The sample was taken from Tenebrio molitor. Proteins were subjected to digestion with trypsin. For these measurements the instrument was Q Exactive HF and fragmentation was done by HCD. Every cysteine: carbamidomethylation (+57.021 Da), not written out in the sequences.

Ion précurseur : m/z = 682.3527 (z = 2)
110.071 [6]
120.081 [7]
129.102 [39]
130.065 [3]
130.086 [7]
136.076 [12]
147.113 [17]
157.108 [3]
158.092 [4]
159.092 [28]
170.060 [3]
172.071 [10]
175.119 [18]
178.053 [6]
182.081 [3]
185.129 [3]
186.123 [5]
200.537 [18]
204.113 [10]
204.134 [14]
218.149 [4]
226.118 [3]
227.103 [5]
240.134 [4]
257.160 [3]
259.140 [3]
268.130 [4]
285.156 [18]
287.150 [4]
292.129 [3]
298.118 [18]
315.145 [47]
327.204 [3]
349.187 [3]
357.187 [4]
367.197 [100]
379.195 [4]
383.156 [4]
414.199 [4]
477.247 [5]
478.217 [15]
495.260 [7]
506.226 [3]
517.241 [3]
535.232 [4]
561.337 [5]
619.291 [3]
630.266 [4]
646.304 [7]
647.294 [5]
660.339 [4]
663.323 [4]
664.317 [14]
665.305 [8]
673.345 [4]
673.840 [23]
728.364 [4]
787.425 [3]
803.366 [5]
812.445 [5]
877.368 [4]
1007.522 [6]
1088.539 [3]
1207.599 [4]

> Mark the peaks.
* 175.119 = y1 +R
* 561.337 = y5
* 787.425 = y7 +PE
* 1007.522 = y9 +GY
* 1207.599 = y11 +AE
* 357.187 = b3 +RAE
* 803.366 = b7
* 1088.539 = b10 +TLA
* 157.108 = y1-H2O
* 158.092 = y1-NH3
* 259.140 = y2-NH3
* 495.260 = y9-H2O++
* 673.345 = precursor-H2O++
* 673.840 = precursor-NH3++
* 136.076 = immonium Y

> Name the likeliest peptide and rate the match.
1) RAEGYPETLATR	almost certain

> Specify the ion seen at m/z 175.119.
At m/z 175.119 the ion is y1, which denotes the last residue (R), charge 1+.

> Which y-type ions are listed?
y1, y5, y7, y9 and y11.

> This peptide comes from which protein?
Basement membrane-specific heparan sulfate proteoglycan core protein (GEV33_012193, A0A8J6HA11), residues 1099 to 1110.

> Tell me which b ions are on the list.
b3, b7 and b10.